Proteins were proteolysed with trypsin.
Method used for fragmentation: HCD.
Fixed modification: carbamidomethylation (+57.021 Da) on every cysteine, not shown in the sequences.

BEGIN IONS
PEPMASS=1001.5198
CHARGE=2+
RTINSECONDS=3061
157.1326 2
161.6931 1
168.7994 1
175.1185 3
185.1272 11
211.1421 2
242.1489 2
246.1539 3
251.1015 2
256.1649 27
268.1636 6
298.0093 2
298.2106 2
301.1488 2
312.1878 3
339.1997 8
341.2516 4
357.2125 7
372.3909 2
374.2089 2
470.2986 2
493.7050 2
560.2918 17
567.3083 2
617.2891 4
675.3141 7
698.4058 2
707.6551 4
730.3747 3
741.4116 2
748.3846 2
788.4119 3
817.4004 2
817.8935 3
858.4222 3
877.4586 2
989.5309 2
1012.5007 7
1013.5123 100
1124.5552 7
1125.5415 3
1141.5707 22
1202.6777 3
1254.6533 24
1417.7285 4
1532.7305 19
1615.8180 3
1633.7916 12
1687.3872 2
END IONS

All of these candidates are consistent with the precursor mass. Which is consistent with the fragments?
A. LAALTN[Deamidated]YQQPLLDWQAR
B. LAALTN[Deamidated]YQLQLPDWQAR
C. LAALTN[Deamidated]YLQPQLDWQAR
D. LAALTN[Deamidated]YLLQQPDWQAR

The answer is LAALTN[Deamidated]YLQPQLDWQAR, option C.

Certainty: high
Peak assignments:
- y1 +R, 175.1185
- y2 +A, 246.1539
- y3 +Q, 374.2089
- y4 +W, 560.2918
- y5 +D, 675.3141
- y6 +L, 788.4119
- y8 +PQ, 1013.5123
- y9 +Q, 1141.5707
- y10 +L, 1254.6533
- y11 +Y, 1417.7285
- y12 +N[Deamidated], 1532.7305
- y13 +T, 1633.7916
- y13++, 817.4004
- b2 +LA, 185.1272
- b3 +A, 256.1649
- b5 +LT, 470.2986
- b7 +N[Deamidated]Y, 748.3846
- b9 +LQ, 989.5309
- y9-NH3, 1124.5552
- b6-H2O, 567.3083
- b7-H2O, 730.3747
- a2, 157.1326
- LQ internal, 242.1489
- LQP internal, 339.1997
- AALT internal, 357.2125